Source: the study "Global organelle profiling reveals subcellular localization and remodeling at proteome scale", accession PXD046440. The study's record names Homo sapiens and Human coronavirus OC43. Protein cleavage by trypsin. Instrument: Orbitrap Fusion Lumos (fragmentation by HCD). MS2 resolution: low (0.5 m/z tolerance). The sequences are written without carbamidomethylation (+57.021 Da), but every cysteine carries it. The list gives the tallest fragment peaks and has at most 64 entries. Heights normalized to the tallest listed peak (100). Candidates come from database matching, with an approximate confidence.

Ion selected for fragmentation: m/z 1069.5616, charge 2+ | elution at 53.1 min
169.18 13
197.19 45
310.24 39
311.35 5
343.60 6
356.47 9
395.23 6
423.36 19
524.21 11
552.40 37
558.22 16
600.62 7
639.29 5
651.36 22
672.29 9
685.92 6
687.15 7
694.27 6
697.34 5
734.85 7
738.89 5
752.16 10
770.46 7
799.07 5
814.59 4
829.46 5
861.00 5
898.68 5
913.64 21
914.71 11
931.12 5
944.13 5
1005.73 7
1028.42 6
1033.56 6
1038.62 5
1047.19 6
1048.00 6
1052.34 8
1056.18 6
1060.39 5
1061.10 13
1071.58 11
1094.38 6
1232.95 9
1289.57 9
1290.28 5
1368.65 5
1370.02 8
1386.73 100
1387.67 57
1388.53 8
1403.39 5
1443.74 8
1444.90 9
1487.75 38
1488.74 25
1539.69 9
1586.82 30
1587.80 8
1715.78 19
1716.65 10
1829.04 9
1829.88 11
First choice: PVILEVTPGGFDQINPATNR
ID confidence: 99%
Precursor mass error: -3.8 ppm
Cleavages seen: 11 of 19
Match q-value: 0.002
Protein match: DnaJ homolog subfamily C member 13 (DNAJC13, O75165)
Position in protein: 127-146
Residues whose order the peaks leave open: P1-V2, G9-F11, Q13-I14, P16-R20
Explained peaks:
169.18 13 a2
197.19 45 b2
310.24 39 b3
311.35 5 none
343.60 6 none
356.47 9 none
395.23 6 a4
423.36 19 b4
524.21 11 a5
552.40 37 b5
558.22 16 y5
600.62 7 none
639.29 5 none
651.36 22 b6
672.29 9 y6
685.92 6 none
687.15 7 none
694.27 6 none
697.34 5 none
734.85 7 none
738.89 5 none
752.16 10 none
770.46 7 none
799.07 5 none
814.59 4 none
829.46 5 none
861.00 5 none
898.68 5 none
913.64 21 y8
914.71 11 y8 M+1
931.12 5 none
944.13 5 none
1005.73 7 none
1028.42 6 y9
1033.56 6 none
1038.62 5 none
1047.19 6 none
1048.00 6 none
1052.34 8 none
1056.18 6 none
1060.39 5 none
1061.10 13 none
1071.58 11 none
1094.38 6 none
1232.95 9 none
1289.57 9 y12
1290.28 5 none
1368.65 5 y13-H2O
1370.02 8 none
1386.73 100 y13
1387.67 57 y13 M+1
1388.53 8 none
1403.39 5 none
1443.74 8 none
1444.90 9 none
1487.75 38 y14
1488.74 25 y14 M+1
1539.69 9 none
1586.82 30 y15
1587.80 8 y15 M+1
1715.78 19 y16
1716.65 10 y16 M+1
1829.04 9 y17
1829.88 11 y17 M+1